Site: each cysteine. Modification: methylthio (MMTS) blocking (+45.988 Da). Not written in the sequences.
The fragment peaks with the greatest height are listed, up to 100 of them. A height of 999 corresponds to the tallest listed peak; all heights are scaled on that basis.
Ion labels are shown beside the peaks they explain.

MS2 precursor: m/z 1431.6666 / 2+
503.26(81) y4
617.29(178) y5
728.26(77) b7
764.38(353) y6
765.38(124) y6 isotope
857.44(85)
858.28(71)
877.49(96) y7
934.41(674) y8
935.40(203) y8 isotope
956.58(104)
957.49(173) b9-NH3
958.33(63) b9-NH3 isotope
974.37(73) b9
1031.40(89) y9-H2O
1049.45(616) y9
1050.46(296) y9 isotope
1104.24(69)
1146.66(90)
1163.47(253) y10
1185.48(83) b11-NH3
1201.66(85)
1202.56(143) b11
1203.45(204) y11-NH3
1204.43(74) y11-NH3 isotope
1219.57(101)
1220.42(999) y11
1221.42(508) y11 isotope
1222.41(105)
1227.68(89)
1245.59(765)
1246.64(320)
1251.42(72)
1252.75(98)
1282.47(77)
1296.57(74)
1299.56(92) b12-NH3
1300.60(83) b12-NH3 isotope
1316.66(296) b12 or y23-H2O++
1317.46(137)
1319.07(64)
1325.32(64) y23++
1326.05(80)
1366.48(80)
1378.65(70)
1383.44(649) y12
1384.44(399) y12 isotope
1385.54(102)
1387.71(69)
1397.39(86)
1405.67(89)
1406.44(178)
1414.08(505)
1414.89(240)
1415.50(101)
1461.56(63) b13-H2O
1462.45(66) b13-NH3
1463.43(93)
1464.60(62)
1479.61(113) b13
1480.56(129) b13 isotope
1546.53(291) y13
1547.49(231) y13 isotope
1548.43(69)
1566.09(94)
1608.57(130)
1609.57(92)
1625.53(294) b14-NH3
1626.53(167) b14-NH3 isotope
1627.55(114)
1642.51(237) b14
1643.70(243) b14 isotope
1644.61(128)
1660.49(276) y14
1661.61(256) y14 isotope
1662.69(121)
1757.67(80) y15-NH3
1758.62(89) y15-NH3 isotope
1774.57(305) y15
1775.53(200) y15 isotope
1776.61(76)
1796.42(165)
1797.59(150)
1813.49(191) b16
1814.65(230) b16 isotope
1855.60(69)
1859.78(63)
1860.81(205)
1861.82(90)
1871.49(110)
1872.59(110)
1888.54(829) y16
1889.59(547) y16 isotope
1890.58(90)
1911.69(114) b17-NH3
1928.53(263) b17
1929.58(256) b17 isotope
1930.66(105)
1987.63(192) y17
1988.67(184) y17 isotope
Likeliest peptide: LVQANSDFVNNNYYGNN[Deamidated]GIFNEVQK
Assignment confidence: 50%
Runners-up: LVQANSDFVNNNYYGNN[Deamidated]GLFNEVQK 50%
The sequence fits with Ile and with Leu.

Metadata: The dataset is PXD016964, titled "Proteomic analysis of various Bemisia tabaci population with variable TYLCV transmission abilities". The sample was obtained from Bemisia tabaci. Experimental condition: material: whole adult insects; medium: cotton seedlings. Digestion was done with trypsin. MS used: LTQ Orbitrap Velos. Expect fragment mass errors of up to 0.5 m/z.